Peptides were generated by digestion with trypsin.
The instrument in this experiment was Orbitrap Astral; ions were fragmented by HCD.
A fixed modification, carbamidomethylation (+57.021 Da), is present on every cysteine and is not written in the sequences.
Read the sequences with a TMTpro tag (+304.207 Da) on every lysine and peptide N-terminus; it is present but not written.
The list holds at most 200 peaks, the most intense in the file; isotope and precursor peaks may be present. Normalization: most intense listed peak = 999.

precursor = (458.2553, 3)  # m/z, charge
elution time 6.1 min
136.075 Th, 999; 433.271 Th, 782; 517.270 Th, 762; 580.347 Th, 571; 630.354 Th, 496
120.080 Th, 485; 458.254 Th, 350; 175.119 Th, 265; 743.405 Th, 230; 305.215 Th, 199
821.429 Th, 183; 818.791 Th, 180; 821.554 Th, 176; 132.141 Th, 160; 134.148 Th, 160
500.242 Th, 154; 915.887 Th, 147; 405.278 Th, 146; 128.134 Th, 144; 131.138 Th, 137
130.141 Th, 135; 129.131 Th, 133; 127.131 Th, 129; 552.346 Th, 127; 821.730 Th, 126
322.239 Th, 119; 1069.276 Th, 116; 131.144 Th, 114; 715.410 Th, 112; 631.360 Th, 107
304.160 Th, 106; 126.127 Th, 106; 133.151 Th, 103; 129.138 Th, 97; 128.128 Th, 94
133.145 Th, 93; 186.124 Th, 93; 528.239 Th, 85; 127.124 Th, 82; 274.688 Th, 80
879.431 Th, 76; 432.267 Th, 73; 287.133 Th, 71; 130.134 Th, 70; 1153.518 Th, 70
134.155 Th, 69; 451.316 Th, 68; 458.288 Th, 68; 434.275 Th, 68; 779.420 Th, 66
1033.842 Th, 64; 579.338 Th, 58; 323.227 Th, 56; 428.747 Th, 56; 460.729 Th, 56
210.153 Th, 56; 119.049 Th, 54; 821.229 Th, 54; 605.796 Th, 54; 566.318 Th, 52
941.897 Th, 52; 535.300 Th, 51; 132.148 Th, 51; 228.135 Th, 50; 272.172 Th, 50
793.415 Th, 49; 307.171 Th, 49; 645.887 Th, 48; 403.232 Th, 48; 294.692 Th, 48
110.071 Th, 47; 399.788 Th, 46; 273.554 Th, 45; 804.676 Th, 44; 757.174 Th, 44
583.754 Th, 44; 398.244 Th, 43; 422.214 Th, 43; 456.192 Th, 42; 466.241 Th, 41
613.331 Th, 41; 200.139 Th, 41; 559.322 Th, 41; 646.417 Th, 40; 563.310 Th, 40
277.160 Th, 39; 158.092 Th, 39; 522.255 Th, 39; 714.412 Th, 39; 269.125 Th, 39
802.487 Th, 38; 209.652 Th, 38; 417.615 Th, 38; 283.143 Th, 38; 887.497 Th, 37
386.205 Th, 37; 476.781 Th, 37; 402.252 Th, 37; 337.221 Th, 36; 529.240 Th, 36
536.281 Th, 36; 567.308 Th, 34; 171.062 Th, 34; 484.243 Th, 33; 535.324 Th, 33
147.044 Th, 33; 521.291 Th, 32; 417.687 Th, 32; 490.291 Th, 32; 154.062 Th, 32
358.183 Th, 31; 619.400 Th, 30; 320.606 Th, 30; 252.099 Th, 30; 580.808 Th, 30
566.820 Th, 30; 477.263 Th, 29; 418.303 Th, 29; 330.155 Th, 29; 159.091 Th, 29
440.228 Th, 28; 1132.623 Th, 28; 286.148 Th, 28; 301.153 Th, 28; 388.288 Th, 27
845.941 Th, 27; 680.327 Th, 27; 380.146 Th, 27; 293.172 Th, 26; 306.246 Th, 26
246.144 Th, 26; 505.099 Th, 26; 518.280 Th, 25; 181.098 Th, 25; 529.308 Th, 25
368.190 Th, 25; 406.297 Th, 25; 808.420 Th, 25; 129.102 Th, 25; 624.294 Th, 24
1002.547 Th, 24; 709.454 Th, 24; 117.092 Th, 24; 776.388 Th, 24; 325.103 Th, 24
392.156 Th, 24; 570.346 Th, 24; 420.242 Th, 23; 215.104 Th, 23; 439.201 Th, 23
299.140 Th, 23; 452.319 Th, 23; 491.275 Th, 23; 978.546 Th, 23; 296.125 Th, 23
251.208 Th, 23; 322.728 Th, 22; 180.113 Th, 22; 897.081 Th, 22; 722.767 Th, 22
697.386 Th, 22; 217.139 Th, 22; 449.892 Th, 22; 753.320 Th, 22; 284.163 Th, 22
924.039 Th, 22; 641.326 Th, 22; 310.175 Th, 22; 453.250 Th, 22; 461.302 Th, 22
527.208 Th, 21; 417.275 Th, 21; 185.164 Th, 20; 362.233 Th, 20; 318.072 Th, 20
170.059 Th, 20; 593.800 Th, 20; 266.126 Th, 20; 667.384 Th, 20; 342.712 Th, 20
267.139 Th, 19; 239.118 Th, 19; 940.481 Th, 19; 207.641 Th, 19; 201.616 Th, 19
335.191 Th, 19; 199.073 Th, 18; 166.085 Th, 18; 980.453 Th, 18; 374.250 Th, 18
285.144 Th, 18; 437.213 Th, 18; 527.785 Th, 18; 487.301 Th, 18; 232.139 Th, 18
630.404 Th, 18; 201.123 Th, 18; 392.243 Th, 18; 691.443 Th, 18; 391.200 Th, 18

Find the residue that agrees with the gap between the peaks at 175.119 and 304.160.
A residue mass of 129.043, that of glutamate (E), matches the observed gap of 129.041.

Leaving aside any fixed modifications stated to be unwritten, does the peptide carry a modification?
Nope.

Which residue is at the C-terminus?
It is arginine (R).

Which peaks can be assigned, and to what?
175.12 → y1
304.16 → y2
403.23 → y3
517.27 → y4
630.35 → y5
793.42 → y6
940.48 → y7
433.27 → b1
580.35 → b2
743.41 → b3
158.09 → y1-NH3
286.15 → y2-H2O
287.13 → y2-NH3
386.21 → y3-NH3
500.24 → y4-NH3
613.33 → y5-NH3
307.17 → y5-NH3(2+)
776.39 → y6-NH3
563.31 → b2-NH3
405.28 → a1
552.35 → a2
715.41 → a3
458.25 → precursor(3+)
200.14 → int IN-CO
228.14 → int IN
120.08 → immonium F
136.08 → immonium Y
305.22 → whole tag
126.13 → tag reporter
127.12 → tag reporter
127.13 → tag reporter
128.13 → tag reporter
128.13 → tag reporter
129.13 → tag reporter
129.14 → tag reporter
130.13 → tag reporter
130.14 → tag reporter
131.14 → tag reporter
131.14 → tag reporter
132.14 → tag reporter
132.15 → tag reporter
133.15 → tag reporter
133.15 → tag reporter
134.15 → tag reporter
134.16 → tag reporter
434.28 → b1 iso1
631.36 → y5 iso1

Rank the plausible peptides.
{"QFYINVER": "99%"}

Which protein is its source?
Eukaryotic initiation factor 4A-I (EIF4A1, P60842), residues 248 to 255 (not unique: other genes encoding it, 1).